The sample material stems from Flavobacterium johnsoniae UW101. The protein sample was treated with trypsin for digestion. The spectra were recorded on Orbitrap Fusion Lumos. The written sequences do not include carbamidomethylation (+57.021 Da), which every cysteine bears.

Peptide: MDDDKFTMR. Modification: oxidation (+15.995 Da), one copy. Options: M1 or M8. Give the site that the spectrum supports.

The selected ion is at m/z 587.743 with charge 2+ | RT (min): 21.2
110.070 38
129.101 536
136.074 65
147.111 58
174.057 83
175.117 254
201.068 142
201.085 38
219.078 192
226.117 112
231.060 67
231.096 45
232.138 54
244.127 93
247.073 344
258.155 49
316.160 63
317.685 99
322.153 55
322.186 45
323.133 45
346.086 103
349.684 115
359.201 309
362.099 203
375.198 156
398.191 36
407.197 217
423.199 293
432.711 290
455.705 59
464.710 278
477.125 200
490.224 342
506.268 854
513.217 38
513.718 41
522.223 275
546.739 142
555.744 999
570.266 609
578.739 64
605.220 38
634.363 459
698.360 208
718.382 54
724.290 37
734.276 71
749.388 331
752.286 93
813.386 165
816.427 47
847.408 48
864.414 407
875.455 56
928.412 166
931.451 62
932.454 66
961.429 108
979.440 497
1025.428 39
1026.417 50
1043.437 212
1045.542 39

So it is M8: MDDDKFTM[+15.9949]R. Judged by b(2) at 247.073, y(3) at 423.199 and y(4) at 570.266, the fit is to M8 and not to M1.

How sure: 99%
Peak labels: y(1) 175.12; y(2) 322.15; y(3) 423.20; y(4) 570.27; y(5) 698.36; y(5)^2 349.68; y(6) 813.39; y(6)^2 407.20; y(7) 928.41; y(7)^2 464.71; y(8) 1043.44; y(8)^2 522.22; b(2) 247.07; b(3) 362.10; b(4) 477.13; b(5) 605.22; b(6) 752.29; y(2)-CH4SO 258.16; y(3)-CH4SO 359.20; y(4)-CH4SO 506.27; y(5)-CH4SO 634.36; y(5)-CH4SO^2 317.69; y(6)-CH4SO 749.39; y(6)-CH4SO^2 375.20; y(6)-H2O^2 398.19; y(7)-CH4SO 864.41; y(7)-CH4SO^2 432.71; y(7)-H2O^2 455.71; y(8)-CH4SO 979.44; y(8)-H2O 1025.43; y(8)-NH3 1026.42; y(8)-CH4SO^2 490.22; y(8)-H2O^2 513.22; b(6)-H2O 734.28; a(2) 219.08; a(6) 724.29; p-CH4SO^2 555.74; p-H2O^2 578.74; internal-DDD 346.09; y(8)-H2O^2 M+1 513.72